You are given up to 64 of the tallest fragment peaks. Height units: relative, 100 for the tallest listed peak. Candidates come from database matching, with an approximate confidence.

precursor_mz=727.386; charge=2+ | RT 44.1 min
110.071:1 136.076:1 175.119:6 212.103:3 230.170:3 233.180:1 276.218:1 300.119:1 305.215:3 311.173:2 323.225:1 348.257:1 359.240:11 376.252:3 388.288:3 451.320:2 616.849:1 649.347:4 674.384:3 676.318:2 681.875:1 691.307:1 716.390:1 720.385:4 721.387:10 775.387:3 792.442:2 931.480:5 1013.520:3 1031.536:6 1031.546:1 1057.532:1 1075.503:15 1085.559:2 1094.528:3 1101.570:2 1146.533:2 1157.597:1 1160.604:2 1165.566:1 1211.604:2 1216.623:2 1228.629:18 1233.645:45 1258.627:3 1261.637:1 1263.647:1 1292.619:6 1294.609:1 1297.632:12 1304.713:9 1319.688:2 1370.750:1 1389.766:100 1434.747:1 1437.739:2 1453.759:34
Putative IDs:
* [TMTpro]-AM[Oxidation]QETVDALR (strong)
Modifications: a TMTpro tag on the N-terminus and oxidation on M2 | Theoretical neutral mass: 1452.7567 Da | Share of listed intensity explained: 21% | Observed mass: 1452.757 Da | Stretches of unproven order: Q3-E4, T5-D7, A8-L9
Marked peaks:
175.119: y1
305.215: whole tag
348.257: a1
359.240: y3
376.252: b1
674.384: y6
716.390: b4-CH4SO
931.480: y8
1031.536: b7-CH4SO
1261.637: b9-H2O
1453.759: prec

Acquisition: Source organism: Rattus norvegicus. The sample: material: hippocampus; time: young adult (8 weeks old at start); tmt mix: ethanol gavage and water gavage rats; fraction: 12. Proteolysis was carried out with trypsin. The instrument in this experiment was Q Exactive HF.